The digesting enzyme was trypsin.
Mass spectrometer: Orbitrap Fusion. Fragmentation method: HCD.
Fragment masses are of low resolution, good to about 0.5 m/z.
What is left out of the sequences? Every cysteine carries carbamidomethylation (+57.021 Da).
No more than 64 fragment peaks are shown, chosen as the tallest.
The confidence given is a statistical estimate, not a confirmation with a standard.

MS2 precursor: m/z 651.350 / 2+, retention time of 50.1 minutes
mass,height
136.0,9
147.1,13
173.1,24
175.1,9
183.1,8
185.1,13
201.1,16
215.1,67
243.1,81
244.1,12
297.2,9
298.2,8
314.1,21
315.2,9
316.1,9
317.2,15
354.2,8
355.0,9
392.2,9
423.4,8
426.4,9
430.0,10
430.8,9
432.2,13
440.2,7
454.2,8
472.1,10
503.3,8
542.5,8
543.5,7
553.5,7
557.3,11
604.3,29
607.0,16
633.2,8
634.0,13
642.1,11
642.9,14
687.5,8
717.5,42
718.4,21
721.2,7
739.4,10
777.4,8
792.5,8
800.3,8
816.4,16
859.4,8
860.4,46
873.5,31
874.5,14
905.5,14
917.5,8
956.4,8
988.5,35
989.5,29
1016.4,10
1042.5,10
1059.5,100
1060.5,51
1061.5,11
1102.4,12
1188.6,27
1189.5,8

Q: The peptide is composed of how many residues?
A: It contains 13 residues.

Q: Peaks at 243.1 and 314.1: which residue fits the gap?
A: The peaks are 71.0 apart, matching alanine (A) with residue mass 71.0.

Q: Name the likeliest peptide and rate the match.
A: IEADGVITADGIK
Probability correct: 99%

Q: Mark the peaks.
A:
147.1 y1
215.1 a2
243.1 b2
314.1 b3
317.2 y3
432.2 y4
503.3 y5
604.3 y6
717.5 y7
718.4 y7 13C
816.4 y8
873.5 y9
874.5 y9 13C
988.5 y10
1042.5 b11
1059.5 y11
1060.5 y11 13C
1188.6 y12
1189.5 y12 13C